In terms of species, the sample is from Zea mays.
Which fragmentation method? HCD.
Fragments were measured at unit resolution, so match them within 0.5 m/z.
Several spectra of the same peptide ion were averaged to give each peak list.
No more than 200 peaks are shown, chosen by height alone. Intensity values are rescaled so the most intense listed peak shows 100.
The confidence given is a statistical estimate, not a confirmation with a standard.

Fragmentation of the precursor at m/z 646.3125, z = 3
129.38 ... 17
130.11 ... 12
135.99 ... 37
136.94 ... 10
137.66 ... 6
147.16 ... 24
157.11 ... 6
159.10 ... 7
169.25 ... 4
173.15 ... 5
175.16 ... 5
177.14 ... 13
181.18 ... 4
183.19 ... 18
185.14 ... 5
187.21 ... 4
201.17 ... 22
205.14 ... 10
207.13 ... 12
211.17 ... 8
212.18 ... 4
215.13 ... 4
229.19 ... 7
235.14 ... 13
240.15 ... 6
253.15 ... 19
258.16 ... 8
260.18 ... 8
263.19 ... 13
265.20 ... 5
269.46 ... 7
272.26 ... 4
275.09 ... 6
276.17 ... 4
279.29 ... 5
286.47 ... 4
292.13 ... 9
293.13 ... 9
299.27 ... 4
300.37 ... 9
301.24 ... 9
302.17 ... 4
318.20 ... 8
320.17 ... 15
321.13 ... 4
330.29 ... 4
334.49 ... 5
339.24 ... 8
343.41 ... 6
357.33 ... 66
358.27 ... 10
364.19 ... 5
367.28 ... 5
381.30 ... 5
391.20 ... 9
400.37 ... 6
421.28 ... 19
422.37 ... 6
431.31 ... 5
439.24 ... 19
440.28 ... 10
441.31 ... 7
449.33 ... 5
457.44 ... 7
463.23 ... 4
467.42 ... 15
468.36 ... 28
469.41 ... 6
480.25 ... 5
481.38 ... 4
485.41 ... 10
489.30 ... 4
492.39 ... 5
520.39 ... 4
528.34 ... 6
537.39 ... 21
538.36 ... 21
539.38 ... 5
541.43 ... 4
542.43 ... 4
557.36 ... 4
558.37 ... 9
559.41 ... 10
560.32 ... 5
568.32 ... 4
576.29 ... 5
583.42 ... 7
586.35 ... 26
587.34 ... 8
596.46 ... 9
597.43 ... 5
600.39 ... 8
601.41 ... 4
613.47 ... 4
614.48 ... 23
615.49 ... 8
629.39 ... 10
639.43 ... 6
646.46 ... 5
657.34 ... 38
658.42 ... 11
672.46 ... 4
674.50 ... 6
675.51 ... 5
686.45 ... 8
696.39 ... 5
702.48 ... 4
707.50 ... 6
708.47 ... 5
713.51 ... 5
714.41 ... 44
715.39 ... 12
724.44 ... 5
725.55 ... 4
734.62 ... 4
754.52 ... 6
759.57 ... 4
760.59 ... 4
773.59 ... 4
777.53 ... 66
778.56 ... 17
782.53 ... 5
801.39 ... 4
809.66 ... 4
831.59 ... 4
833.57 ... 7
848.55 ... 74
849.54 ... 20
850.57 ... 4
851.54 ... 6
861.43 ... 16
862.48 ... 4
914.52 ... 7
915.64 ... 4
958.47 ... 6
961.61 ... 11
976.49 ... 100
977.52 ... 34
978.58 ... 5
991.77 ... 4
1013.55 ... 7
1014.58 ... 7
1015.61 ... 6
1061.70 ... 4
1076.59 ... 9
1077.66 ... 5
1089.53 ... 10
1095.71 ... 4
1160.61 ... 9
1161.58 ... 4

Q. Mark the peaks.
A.
147.16: y1
260.18: y2
357.33: y3
485.41: y4
614.48: y5
777.53: y6
848.55: y7
961.61: y8
1076.59: y9
253.15: b2
439.24: b3
586.35: b4
657.34: b5
714.41: b6
861.43: b7
976.49: b8
1089.53: b9
1160.61: b10
467.42: y4-H2O
468.36: y4-NH3
596.46: y5-H2O
235.14: b2-H2O
421.28: b3-H2O
568.32: b4-H2O
696.39: b6-H2O
558.37: a4
629.39: a5
135.99: Imm-Y
159.10: Imm-W
358.27: y3 isotope
422.37: b3-H2O isotope
469.41: y4-NH3 isotope
587.34: b4 isotope
615.49: y5 isotope
658.42: b5 isotope
715.39: b6 isotope
778.56: y6 isotope
849.54: y7 isotope
862.48: b7 isotope
977.52: b8 isotope
1077.66: y9 isotope
1161.58: b10 isotope

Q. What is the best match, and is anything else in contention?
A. HDWFAGFDIAYEQPIK
ID confidence: secure
Could also be: none in contention

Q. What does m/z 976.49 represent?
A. The ion b8 gives the peak at m/z 976.49; it corresponds to the first 8 residues (HDWFAGFD), charge 1+.